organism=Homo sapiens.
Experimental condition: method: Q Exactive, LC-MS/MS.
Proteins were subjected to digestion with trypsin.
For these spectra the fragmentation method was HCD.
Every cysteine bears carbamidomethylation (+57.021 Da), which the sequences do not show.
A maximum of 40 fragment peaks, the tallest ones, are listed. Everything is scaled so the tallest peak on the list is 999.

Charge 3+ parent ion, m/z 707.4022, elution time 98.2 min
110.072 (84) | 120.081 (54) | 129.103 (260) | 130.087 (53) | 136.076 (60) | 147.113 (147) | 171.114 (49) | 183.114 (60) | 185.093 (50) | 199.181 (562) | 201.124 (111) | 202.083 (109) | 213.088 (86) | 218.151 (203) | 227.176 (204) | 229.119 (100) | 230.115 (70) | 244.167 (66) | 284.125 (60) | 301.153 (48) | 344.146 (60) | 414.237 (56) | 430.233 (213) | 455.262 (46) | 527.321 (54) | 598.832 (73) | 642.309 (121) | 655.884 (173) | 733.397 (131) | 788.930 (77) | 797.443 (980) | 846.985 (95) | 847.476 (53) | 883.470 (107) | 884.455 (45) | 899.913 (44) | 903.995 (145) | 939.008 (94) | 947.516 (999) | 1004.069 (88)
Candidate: IISNVPADSLIRTERPPNK
Assignment confidence: very likely, 90%
Matched intensity: 71%
Backbone bonds with an ion: 7 of 18
Source protein: Tyrosine-protein kinase BAZ1B (BAZ1B, Q9UIG0)
Observed mass: 2119.185 Da
Order not fixed by the main ion series: P6-D8, S9-R15, P16-N18
Annotated peaks: {"947.516": "y17++", "797.443": "y14++", "199.181": "a2+", "129.103": "y1-H2O+", "227.176": "b2+", "655.884": "y11++", "147.113": "y1+", "903.995": "y16++", "201.124": "internal-IS", "202.083": "internal-SN", "846.985": "y15++", "939.008": "y17-NH3++", "788.930": "y14-NH3++", "183.114": "internal-IS-H2O", "284.125": "internal-PAD", "414.237": "internal-ISNV", "527.321": "b5+", "130.087": "y1-NH3+", "301.153": "internal-SNV", "455.262": "y4+"}